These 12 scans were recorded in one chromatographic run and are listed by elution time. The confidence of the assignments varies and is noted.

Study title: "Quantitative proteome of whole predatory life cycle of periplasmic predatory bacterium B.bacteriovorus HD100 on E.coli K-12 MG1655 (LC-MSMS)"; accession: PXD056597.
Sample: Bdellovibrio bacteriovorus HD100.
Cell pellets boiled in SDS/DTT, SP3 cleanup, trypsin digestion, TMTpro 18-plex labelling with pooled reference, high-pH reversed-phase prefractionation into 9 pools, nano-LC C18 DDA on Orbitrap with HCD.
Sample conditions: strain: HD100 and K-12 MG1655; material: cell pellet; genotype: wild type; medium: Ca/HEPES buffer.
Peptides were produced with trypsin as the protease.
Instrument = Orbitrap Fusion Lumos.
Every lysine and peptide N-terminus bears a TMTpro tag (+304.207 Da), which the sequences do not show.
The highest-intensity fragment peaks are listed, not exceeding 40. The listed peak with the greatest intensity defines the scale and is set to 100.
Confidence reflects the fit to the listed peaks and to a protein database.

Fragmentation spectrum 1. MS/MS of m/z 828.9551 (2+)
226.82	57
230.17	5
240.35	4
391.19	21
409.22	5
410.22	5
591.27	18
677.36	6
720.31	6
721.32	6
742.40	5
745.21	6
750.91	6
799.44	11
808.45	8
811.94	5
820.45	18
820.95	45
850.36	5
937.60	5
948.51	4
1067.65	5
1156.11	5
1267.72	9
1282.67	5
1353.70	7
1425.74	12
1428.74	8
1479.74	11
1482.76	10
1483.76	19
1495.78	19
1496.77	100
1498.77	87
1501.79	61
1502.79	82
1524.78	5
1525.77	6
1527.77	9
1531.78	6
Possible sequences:
  AKEEAESER - fairly high, 90%
Explained peaks: {"y3": 391.19, "b8 iso1": 1483.76, "precursor-NH3^2": 820.45, "y5": 591.27, "b8": 1482.76, "y6": 720.31, "b3": 937.60}

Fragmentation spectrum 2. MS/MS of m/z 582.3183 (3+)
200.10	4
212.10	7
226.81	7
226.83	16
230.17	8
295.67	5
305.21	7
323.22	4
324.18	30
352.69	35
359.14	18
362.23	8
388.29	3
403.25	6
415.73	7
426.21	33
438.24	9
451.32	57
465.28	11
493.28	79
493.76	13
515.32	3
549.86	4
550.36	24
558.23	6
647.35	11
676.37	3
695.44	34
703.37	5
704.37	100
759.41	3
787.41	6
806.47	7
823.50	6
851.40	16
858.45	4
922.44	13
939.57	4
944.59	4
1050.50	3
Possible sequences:
  GMPGGM(+15.99)AQLMK - high, 99%
Explained peaks: {"b5": 704.37, "b2": 493.28, "y1": 451.32, "y3": 695.44, "internal-PGGM(+15.99)": 359.14, "b6": 851.40, "b7": 922.44, "a2": 465.28, "b4": 647.35, "b1": 362.23, "y4-NH3": 806.47, "tag ion": 305.21, "internal-PGG": 212.10, "b6-CH4SO": 787.41, "internal-PGGM(+15.99)AQ": 558.23, "y4": 823.50, "internal-AQ": 200.10, "b7-CH4SO": 858.45, "a5": 676.37, "b8": 1050.50}

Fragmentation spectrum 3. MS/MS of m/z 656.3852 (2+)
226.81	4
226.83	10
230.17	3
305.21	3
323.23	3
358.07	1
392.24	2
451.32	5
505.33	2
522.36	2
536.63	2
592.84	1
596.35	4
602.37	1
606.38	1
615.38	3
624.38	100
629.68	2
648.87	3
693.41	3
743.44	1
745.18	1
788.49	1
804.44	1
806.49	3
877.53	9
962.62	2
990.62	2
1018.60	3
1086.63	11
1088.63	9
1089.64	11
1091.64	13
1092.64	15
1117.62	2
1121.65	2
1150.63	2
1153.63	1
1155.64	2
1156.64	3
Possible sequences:
  SITSLAIM(+15.99)R - low, 55%
  SITSLALM(+15.99)R - very low, 35%
Explained peaks for the first candidate: {"precursor-CH4SO^2": 624.38, "b6": 877.53, "b5": 806.49, "b4": 693.41, "tag ion": 305.21, "b1": 392.24, "b7": 990.62, "b2": 505.33, "a7": 962.62, "y7-CH4SO": 743.44, "b3": 606.38, "b5-H2O": 788.49}

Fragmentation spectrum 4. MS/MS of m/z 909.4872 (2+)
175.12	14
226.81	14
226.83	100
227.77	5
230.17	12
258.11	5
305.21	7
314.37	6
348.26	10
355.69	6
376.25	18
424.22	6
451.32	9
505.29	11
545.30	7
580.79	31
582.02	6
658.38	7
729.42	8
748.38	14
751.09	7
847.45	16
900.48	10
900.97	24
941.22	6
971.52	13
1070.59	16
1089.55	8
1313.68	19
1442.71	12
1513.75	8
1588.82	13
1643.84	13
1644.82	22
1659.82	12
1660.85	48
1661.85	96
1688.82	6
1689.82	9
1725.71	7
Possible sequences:
  AENEVQNALAAVER - high, 99%
Explained peaks: {"precursor-NH3^2": 900.97, "y12": 1313.68, "b1": 376.25, "y10": 1070.59, "b5": 847.45, "b4": 748.38, "y1": 175.12, "b13": 1643.84, "y9": 971.52, "y13": 1442.71, "b2": 505.29, "a1": 348.26, "precursor-H2O^2": 900.48, "b7": 1089.55, "y7": 729.42, "y5": 545.30, "tag ion": 305.21, "y6": 658.38}

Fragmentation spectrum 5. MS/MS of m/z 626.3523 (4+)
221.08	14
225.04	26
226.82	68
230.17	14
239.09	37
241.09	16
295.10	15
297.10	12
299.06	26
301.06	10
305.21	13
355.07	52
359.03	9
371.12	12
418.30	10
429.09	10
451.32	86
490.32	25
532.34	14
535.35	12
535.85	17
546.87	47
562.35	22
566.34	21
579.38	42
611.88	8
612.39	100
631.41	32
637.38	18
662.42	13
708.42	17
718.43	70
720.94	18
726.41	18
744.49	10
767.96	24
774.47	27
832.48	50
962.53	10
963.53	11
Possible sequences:
  GLGVLGAGTM(+15.99)GGGIAYVAADK - fairly high, 90%
Explained peaks: {"y1": 451.32, "b4": 631.41, "y2": 566.34, "y3": 637.38, "y4": 708.42, "b3": 532.34, "tag ion": 305.21, "b5": 744.49}

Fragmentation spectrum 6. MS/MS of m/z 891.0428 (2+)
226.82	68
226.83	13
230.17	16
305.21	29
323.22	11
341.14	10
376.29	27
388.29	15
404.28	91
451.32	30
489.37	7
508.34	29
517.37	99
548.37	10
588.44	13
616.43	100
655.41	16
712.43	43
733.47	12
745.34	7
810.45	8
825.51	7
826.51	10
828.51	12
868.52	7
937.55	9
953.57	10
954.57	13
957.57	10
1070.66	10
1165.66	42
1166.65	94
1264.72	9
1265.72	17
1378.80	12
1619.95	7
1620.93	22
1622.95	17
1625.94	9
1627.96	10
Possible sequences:
  VIVPDQIGFGK - high, 99%
Explained peaks: {"b3": 616.43, "b2": 517.37, "b1": 404.28, "y4": 712.43, "y8": 1165.66, "y1": 451.32, "tag ion": 305.21, "y2": 508.34, "a1": 376.29, "y3": 655.41, "a3": 588.44, "b5": 828.51, "internal-PDQ": 341.14, "y6": 953.57, "y9": 1264.72, "a2": 489.37, "y5": 825.51}

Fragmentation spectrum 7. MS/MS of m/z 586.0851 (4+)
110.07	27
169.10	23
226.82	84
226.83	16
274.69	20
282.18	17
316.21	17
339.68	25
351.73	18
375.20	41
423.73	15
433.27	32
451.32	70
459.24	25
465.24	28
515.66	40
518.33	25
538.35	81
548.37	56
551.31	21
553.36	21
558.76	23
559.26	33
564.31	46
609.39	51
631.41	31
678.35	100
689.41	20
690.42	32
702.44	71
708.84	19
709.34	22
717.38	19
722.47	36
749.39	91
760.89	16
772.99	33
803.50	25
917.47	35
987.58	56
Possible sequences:
  AGMNAPAIAAYQGVLASK - high, 99%
Explained peaks: {"b4": 678.35, "b5": 749.39, "y2": 538.35, "y1": 451.32, "y3": 609.39, "b3": 564.31, "y4": 722.47, "b7": 917.47, "b2": 433.27, "internal-PAI": 282.18}

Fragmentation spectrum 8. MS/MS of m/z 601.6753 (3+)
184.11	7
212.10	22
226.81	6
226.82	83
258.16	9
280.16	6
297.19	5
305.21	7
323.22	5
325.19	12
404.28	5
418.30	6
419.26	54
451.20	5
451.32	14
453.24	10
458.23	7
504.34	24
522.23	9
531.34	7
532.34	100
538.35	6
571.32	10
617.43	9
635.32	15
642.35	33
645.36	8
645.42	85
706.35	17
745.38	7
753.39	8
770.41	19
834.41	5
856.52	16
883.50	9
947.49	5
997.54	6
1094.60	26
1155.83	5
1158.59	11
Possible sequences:
  NIIPNLQALAEM(+15.99)R - high, 99%
Explained peaks: {"b2": 532.34, "b3": 645.42, "b1": 419.26, "y6-CH4SO": 642.35, "y10-CH4SO": 1094.60, "a2": 504.34, "internal-PN": 212.10, "y7-CH4SO": 770.41, "y6": 706.35, "b5": 856.52, "y5": 635.32, "internal-IPN": 325.19, "y10": 1158.59, "internal-PNLQ": 453.24, "y5-CH4SO": 571.32, "y4": 522.23, "y2-CH4SO": 258.16, "y8-CH4SO": 883.50, "a3": 617.43, "y4-CH4SO": 458.23, "tag ion": 305.21, "internal-PN-CO": 184.11, "y9-CH4SO": 997.54, "y7": 834.41, "y3": 451.20, "y8": 947.49}

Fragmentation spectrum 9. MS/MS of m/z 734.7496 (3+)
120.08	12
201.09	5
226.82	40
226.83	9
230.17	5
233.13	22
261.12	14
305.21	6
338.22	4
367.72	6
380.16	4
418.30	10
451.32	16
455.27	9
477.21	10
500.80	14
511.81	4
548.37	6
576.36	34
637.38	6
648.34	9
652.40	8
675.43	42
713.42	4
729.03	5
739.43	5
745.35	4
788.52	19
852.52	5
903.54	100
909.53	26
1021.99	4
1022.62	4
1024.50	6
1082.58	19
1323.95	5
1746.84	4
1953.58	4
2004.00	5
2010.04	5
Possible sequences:
  FTVSLGIAEVM(+15.99)PGEK - high, 99%
Explained peaks: {"b6": 909.53, "y1": 451.32, "immonium F": 120.08, "b3": 652.40, "y4^2": 367.72, "y3": 637.38, "tag ion": 305.21, "b4": 739.43, "b5": 852.52, "b7": 1022.62, "precursor-CH4SO^3": 713.42}

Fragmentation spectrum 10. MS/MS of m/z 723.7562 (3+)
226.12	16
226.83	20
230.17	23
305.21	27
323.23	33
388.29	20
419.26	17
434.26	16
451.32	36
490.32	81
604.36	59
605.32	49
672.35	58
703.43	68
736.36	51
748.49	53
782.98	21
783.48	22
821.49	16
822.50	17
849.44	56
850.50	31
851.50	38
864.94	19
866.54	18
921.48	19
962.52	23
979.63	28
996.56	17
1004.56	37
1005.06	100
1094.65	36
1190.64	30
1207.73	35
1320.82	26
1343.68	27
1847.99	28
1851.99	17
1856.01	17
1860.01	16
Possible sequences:
  NADMLLLDLTTGKR - high, 99%
Explained peaks: {"y6^2": 490.32, "y8^2": 604.36, "b5": 849.44, "b4": 736.36, "b3": 605.32, "y7": 1094.65, "y8": 1207.73, "b8": 1190.64, "y6": 979.63, "tag ion": 305.21, "y9": 1320.82, "b6": 962.52, "y11^2 iso1": 783.48, "y11^2": 782.98, "y5": 866.54, "b1": 419.26}

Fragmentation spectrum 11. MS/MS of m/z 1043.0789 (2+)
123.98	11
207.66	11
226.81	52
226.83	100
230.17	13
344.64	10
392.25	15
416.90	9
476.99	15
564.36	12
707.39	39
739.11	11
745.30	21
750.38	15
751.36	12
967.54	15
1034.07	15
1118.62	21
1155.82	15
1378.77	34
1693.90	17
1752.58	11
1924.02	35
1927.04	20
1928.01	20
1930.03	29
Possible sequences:
  SSLDFLSATTNGLVLSR - low, 60%
  another sequence or form - low, 40%
Explained peaks: {"b4": 707.39, "y13": 1378.77, "y11": 1118.62, "y16": 1693.90, "b6": 967.54, "b1": 392.25, "precursor-H2O^2": 1034.07, "a3": 564.36}

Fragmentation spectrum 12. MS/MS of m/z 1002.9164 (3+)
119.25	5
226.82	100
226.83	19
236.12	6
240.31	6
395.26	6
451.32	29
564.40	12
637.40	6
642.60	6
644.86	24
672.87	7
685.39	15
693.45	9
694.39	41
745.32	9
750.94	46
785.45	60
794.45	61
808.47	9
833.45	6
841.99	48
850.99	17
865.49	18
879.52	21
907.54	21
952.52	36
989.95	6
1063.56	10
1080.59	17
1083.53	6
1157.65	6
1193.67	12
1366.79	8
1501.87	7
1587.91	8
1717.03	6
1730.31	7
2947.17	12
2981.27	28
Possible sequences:
  SRPELVNSTVISLLLQSGDELK - high, 99%
Explained peaks: {"b12^2": 794.45, "b12-H2O^2": 785.45, "b13-H2O^2": 841.99, "b11^2": 750.94, "b10^2": 694.39, "y6": 952.52, "y1": 451.32, "b9^2": 644.86, "b14^2": 907.54, "y5": 865.49, "y7": 1080.59, "b13^2": 850.99, "b10-H2O^2": 685.39, "y2": 564.40, "y8": 1193.67, "y7-NH3": 1063.56, "y3": 693.45, "y4": 808.47, "b19^2": 1157.65}